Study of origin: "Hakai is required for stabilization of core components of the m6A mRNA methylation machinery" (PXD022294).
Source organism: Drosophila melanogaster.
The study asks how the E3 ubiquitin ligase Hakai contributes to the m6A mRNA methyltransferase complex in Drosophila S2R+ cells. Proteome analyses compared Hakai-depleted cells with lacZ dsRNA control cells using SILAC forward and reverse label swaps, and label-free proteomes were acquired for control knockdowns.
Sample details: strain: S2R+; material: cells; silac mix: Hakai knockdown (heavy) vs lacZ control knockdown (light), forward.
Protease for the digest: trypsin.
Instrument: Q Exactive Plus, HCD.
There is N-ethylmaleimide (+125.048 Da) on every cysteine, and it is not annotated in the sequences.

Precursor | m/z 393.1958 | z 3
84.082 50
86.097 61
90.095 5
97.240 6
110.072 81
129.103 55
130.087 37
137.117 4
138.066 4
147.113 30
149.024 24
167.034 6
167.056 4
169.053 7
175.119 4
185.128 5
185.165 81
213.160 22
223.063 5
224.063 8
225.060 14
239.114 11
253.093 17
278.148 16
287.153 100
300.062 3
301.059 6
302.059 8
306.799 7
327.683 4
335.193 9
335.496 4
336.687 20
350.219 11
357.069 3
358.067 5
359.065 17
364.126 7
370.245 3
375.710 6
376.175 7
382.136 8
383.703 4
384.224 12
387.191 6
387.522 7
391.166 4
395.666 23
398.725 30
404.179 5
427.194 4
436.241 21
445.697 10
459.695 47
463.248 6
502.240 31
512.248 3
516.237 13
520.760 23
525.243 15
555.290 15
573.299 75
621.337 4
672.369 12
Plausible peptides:
#1 HDEHRDQLK (0.99)
Modified residues: none; Chemical formula: C48H76N18O17; Monoisotopic mass: 1176.5636 Da; Precursor error: +1.7 ppm; Share of listed intensity explained: 44%; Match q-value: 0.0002; Protein: Large subunit GTPase 1 homolog (Ns3, Q9W590); Organism: Drosophila melanogaster; Observed mass: 1176.566 Da
Interpreted peaks:
imm(K-NH3)	84.08
imm(L/I)	86.10
imm(H)	110.07
y1-H2O	129.10
y1-NH3	130.09
y1	147.11
b2	253.09
b3-H2O	364.13
y3-H2O	370.25
b3	382.14
precursor-H2O+++	387.19
precursor-NH3+++	387.52
b6++	395.67
y6++	398.73
b7++	459.70
y7++	463.25
y8-NH3++	512.25
b8++	516.24
y8++	520.76